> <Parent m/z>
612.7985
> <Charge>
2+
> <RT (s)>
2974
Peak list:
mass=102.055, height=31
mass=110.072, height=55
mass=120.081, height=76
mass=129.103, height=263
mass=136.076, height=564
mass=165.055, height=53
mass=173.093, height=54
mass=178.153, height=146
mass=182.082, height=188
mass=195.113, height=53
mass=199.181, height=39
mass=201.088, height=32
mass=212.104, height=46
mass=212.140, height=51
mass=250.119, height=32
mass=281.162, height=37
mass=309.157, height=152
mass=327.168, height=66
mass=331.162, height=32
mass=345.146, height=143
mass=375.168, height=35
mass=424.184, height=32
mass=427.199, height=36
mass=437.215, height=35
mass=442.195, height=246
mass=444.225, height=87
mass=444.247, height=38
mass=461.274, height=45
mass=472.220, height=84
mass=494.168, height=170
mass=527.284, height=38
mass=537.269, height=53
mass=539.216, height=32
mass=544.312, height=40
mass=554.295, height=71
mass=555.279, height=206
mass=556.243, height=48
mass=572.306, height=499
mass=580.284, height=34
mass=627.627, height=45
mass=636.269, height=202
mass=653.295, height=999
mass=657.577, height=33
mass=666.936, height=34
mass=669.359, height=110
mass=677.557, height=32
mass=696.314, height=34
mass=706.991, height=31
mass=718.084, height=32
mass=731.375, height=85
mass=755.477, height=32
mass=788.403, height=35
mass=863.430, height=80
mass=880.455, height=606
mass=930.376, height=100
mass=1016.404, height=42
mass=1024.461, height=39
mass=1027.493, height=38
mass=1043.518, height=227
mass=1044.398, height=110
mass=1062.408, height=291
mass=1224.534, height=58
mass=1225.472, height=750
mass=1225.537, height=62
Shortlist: {"KSDLQPPNYY": 0.99}
Modified residues: none | Molecular formula: C56H81N13O18 | Calculated mass: 1223.5823 Da | Matched intensity: 56% | Cleavages seen: 6 of 9 | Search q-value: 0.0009 | Protein match: TOM1-like protein 1 (TOM1L1, O75674) | Position in protein: 433-442 | Species: Homo sapiens | Neutral mass: 1223.582 Da | Residues the ladder does not order: K1-D3, P7-N8
Peak assignments: 136.076 [Y immonium], 182.082 [y1+], 195.113 [internal-PP], 212.104 [internal-PN], 309.157 [internal-PPN], 331.162 [b3+], 345.146 [y2+], 375.168 [internal-PNY], 437.215 [internal-QPPN], 444.247 [b4+], 472.220 [internal-PPNY], 539.216 [y4-NH3+], 544.312 [a5+], 554.295 [b5-H2O+], 555.279 [b5-NH3+], 556.243 [y4+], 572.306 [b5+], 636.269 [y5-NH3+], 653.295 [y5+], 669.359 [b6+], 863.430 [b8-NH3+], 880.455 [b8+], 1043.518 [b9+]

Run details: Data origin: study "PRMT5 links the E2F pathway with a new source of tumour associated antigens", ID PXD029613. The sample analysed here came from Homo sapiens. Recorded for this sample: strain: HCT116; material: colon cancer cells. Which protease was used? None; the peptides were measured undigested. Measured on Orbitrap Fusion Lumos.